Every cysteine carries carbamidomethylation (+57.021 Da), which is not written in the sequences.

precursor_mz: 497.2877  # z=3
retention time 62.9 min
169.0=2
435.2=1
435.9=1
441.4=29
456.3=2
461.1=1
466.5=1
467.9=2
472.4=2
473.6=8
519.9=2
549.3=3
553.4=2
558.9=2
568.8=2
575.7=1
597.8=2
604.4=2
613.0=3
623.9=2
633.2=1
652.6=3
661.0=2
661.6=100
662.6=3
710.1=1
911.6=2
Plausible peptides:
1. APPQGKPENVLRLA: 99%
Calculated mass: 1488.8413 Da
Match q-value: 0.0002
Source protein: Eukaryotic translation initiation factor 3 subunit A (tif32, O74760)
Location: 2-15
Observed mass: 1488.841 Da
Peak labels: y4 at 472.4, y8 at 911.6, y10²⁺ at 549.3, y11²⁺ at 613.0, y12²⁺ at 661.6, y12³⁺ at 441.4, y13³⁺ at 473.6, b2 at 169.0, y12-H2O²⁺ at 652.6

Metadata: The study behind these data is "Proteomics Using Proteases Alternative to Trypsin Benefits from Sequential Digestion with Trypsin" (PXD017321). The origin of the sample is Schizosaccharomyces pombe OY26. The measurements used LTQ Orbitrap Elite as the mass spectrometer and CID for fragmentation. Low-resolution MS/MS; allow 0.5 m/z on fragment masses.